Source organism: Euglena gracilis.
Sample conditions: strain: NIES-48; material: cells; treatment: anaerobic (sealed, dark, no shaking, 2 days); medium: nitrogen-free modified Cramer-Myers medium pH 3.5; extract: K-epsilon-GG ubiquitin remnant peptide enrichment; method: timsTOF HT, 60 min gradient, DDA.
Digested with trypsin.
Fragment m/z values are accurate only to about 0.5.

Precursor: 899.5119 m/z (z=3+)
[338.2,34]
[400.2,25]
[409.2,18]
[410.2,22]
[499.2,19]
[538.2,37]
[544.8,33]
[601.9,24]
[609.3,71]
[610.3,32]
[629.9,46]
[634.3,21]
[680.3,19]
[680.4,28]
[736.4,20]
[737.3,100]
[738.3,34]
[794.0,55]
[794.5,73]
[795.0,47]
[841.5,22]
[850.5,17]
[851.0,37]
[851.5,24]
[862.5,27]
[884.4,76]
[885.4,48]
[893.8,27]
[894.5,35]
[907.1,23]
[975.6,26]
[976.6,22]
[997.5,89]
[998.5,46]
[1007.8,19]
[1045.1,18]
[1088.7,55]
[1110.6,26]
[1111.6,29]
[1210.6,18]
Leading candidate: LVHAQSILLILGTQVLLM(ox)GAAEAYR, confident
Modifications: oxidation on M18
Monoisotopic mass: 2695.5095 Da
Mass error: +1.6 ppm
Share of listed intensity explained: 73%
Bond coverage: 14 of 24
Fragment assignments:
[338.2,34] y2
[400.2,25] none
[409.2,18] y3
[410.2,22] none
[499.2,19] y9²⁺
[538.2,37] y4
[544.8,33] b10²⁺
[601.9,24] b11²⁺
[609.3,71] y5
[610.3,32] y5 isotope
[629.9,46] b12²⁺
[634.3,21] none
[680.3,19] y6
[680.4,28] none
[736.4,20] none
[737.3,100] y7
[738.3,34] y7 isotope
[794.0,55] none
[794.5,73] b15²⁺
[795.0,47] none
[841.5,22] b16-H2O²⁺
[850.5,17] none
[851.0,37] b16²⁺
[851.5,24] none
[862.5,27] b8
[884.4,76] y8
[885.4,48] y8 isotope
[893.8,27] prec-H2O³⁺
[894.5,35] none
[907.1,23] b17²⁺
[975.6,26] b9
[976.6,22] none
[997.5,89] y9
[998.5,46] y9 isotope
[1007.8,19] none
[1045.1,18] b20²⁺
[1088.7,55] b10
[1110.6,26] y10
[1111.6,29] none
[1210.6,18] none